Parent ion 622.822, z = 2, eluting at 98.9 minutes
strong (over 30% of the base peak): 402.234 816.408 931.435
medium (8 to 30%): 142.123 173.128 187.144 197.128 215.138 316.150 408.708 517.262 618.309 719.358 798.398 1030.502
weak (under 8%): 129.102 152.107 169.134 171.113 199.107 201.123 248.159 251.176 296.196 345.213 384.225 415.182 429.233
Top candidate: ITVDPTTDGPTK
Match probability: 99%
Formula: C53H89N13O21
Share of listed intensity explained: 95%
Backbone bonds with an ion: 9 of 11
Organism: Homo sapiens
Precursor neutral mass: 1243.629 Da
Stretches of unproven order: I1-T2, T11-K12
Peak assignments:
ion	m/z
y2	248.159
y3	345.213
y4	402.234
y5	517.262
y6	618.309
y7	719.358
y8	816.408
y8^2	408.708
y9	931.435
y10	1030.502
b2	215.138
b4	429.233
y1-H2O	129.102
y4-H2O	384.225
y8-H2O	798.398
b2-H2O	197.128
b3-H2O	296.196
a2	187.144
int PT-CO	171.113
int TV-CO	173.128
int PT	199.107
int TV	201.123
int TVD	316.150
int DPTT	415.182

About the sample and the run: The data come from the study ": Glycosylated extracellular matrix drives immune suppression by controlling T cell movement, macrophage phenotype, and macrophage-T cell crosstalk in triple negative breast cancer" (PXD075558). Sample: Homo sapiens. The digesting enzyme was trypsin. Instrument used: Q Exactive.